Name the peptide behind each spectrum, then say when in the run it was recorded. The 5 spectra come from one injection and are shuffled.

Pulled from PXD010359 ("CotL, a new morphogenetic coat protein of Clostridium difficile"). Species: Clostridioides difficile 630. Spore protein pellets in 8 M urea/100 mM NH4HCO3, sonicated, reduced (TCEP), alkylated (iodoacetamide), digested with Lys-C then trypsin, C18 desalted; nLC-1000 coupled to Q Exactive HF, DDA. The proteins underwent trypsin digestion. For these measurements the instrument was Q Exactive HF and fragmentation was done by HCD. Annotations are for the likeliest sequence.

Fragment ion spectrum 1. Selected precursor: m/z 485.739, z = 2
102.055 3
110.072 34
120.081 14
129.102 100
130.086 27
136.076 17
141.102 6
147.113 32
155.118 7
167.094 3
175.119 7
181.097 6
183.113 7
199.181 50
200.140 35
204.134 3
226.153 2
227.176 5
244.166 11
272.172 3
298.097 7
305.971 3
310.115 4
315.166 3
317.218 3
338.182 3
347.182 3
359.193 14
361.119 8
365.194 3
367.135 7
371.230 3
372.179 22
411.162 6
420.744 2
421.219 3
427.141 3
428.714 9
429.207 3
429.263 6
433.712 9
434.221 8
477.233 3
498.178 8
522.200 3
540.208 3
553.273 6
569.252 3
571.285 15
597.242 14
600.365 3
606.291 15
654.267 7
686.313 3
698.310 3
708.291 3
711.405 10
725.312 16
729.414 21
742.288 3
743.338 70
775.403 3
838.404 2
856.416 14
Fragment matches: {"147.113": "y1 +K", "317.218": "y3 +AV", "606.291": "y5 +C(cam)E", "372.179": "y6++ +H", "365.194": "b3 +NIH", "654.267": "b5 +C(cam)E", "725.312": "b6 +A", "129.102": "y1-H2O", "130.086": "y1-NH3", "347.182": "b3-H2O", "200.140": "a2", "477.233": "parent-NH3++", "361.119": "int(C(cam)EA)", "427.141": "int(HC(cam)E)", "498.178": "int(HC(cam)EA)", "102.055": "imm(E)", "110.072": "imm(H)"}
ID: NIHC(cam)EAVK - 0.90
Retention time: 14.9 min

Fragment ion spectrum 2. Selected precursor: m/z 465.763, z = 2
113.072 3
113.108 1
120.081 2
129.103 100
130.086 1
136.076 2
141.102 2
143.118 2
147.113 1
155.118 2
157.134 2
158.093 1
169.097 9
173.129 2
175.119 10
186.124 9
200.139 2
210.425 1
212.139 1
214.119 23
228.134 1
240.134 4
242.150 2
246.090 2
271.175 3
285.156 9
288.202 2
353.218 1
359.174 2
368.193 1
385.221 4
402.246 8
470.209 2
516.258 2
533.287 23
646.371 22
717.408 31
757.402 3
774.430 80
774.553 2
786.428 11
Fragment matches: {"175.119": "y1 +R", "288.202": "y2 +I", "402.246": "y3 +N", "533.287": "y4 +M", "646.371": "y5 +L", "717.408": "y6 +A", "774.430": "y7 +G", "214.119": "b2 +(cam)-VG", "285.156": "b3 +A", "158.093": "y1-NH3", "271.175": "y2-NH3", "385.221": "y3-NH3", "516.258": "y4-NH3", "757.402": "y7-NH3", "129.103": "a1", "186.124": "a2", "200.139": "int(NI-CO)", "228.134": "int(NI)", "242.150": "int(GAL)", "246.090": "int(MN)", "359.174": "int(LMN)"}
ID: (cam)-VGALMNIR - 0.85
Retention time: 51.4 min

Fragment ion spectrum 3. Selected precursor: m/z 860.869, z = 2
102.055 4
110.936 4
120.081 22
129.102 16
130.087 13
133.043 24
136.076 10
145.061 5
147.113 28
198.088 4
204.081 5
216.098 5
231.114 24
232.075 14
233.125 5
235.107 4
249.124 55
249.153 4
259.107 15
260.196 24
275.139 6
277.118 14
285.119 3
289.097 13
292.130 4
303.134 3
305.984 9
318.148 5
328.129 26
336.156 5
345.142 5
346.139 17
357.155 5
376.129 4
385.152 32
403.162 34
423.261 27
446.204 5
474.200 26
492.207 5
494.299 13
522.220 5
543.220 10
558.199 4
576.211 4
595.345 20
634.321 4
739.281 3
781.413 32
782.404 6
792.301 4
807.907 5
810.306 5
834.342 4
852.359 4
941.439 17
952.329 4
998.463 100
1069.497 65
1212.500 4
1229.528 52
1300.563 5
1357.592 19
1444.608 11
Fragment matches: {"147.113": "y1 +K", "260.196": "y2 +I", "423.261": "y3 +Y", "494.299": "y4 +A", "595.345": "y5 +T", "781.413": "y7 +GE", "941.439": "y8 +C(cam)", "998.463": "y9 +G", "1069.497": "y10 +A", "1229.528": "y11 +C(cam)", "1300.563": "y12 +A", "1357.592": "y13 +G", "1444.608": "y14 +S", "277.118": "b2 +EF", "492.207": "b5 +SGA", "129.102": "y1-H2O", "130.087": "y1-NH3", "1212.500": "y11-NH3", "259.107": "b2-H2O", "346.139": "b3-H2O", "403.162": "b4-H2O", "474.200": "b5-H2O", "102.055": "a1", "249.124": "a2", "336.156": "a3", "852.359": "parent-NH3++", "145.061": "int(SG)", "198.088": "int(SGA-H2O)", "204.081": "int(AC(cam)-CO)", "216.098": "int(SGA)", "232.075": "int(AC(cam))", "235.107": "int(FS)", "289.097": "int(GAC(cam))", "292.130": "int(FSG)", "376.129": "int(SGAC(cam))", "120.081": "imm(F)", "133.043": "imm(C(cam))", "136.076": "imm(Y)"}
ID: EFSGAC(cam)AGC(cam)GETAYIK - 0.99
Retention time: 45.5 min

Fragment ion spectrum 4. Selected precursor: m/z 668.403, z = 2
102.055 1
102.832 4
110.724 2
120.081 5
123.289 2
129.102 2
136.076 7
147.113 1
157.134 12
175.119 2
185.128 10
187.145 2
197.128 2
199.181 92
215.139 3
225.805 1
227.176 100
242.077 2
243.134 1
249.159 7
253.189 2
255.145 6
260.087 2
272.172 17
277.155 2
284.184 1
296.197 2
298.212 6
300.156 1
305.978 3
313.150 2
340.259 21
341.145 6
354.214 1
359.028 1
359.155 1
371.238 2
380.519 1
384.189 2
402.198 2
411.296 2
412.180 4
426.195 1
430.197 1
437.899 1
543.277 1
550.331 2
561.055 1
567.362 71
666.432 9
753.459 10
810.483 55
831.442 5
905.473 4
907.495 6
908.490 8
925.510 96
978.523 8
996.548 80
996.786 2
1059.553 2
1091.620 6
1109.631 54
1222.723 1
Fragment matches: {"175.119": "y1 +R", "272.172": "y2 +P", "371.238": "y3 +V", "567.362": "y5 +PV", "666.432": "y6 +V", "753.459": "y7 +S", "810.483": "y8 +G", "925.510": "y9 +N(deam)", "996.548": "y10 +A", "1109.631": "y11 +L", "1222.723": "y12 +I", "227.176": "b2 +II", "340.259": "b3 +L", "411.296": "b4 +A", "255.145": "y2-NH3", "354.214": "y3-NH3", "550.331": "y5-NH3", "907.495": "y9-H2O", "908.490": "y9-NH3", "1091.620": "y11-H2O", "199.181": "a2", "157.134": "int(LA-CO)", "185.128": "int(LA)", "197.128": "int(VP)", "242.077": "int(N(deam)GS-H2O)", "260.087": "int(N(deam)GS)", "296.197": "int(VPV)", "298.212": "int(ILA)", "300.156": "int(LAN(deam))", "359.155": "int(N(deam)GSV)"}
ID: IILAN(deam)GSVPVVPR - 0.99
Retention time: 72.6 min

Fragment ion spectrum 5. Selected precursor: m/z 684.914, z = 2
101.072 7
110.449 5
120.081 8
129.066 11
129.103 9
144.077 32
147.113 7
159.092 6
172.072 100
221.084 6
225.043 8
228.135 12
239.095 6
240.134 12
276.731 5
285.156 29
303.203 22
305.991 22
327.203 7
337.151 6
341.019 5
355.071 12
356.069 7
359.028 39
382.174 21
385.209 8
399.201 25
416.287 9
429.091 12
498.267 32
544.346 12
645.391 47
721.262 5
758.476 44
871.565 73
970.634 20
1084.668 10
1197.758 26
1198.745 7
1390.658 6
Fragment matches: {"147.113": "y1 +K", "303.203": "y3 +GV", "416.287": "y4 +L", "544.346": "y5 +Q", "645.391": "y6 +T", "758.476": "y7 +L", "871.565": "y8 +L", "970.634": "y9 +V", "1084.668": "y10 +N", "1197.758": "y11 +L", "172.072": "b1 +(carb)-Q", "285.156": "b2 +L", "399.201": "b3 +N", "498.267": "b4 +V", "129.103": "y1-H2O", "382.174": "b3-NH3", "144.077": "a1", "228.135": "int(LN)", "327.203": "int(LNV)", "101.072": "imm(Q)"}
ID: (carb)-QLNVLLTQLGVK - 0.90
Retention time: 101.1 min